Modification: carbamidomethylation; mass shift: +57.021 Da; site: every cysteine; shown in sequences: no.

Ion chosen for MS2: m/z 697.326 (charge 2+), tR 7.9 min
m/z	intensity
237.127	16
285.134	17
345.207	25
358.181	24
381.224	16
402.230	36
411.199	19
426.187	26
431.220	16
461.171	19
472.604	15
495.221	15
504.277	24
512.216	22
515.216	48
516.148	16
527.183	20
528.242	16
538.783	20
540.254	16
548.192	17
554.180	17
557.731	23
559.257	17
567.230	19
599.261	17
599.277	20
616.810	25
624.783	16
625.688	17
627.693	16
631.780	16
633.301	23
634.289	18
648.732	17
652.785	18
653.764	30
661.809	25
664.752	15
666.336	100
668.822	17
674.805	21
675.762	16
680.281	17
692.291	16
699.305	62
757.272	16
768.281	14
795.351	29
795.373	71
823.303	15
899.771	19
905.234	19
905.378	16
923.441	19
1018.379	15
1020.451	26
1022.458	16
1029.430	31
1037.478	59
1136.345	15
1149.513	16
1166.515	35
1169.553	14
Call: AGVENQEYTGPTK [99%]
Formula: C59H92N16O23 | Monoisotopic mass: 1392.6521 Da | Intensity explained: 32% | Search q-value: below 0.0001 | Order not fixed by the main ion series: Y8-T9, P11-K13
Labelled peaks: [(345.207, "y3"), (402.230, "y4"), (599.277, "b6"), (624.783, "y11-NH3²⁺"), (633.301, "y11²⁺"), (661.809, "y12²⁺"), (666.336, "y6"), (795.373, "y7"), (923.441, "y8"), (1020.451, "y9-NH3"), (1037.478, "y9"), (1149.513, "y10-NH3"), (1166.515, "y10")]

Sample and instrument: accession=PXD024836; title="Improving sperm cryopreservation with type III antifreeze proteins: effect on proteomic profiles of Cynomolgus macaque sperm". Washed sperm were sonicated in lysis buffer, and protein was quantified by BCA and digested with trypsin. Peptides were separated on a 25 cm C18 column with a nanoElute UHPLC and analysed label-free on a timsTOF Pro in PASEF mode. Recorded for this sample: organism: Macaca fascicularis; material: sperm. Enzyme: trypsin. MS instrument: timsTOF Pro.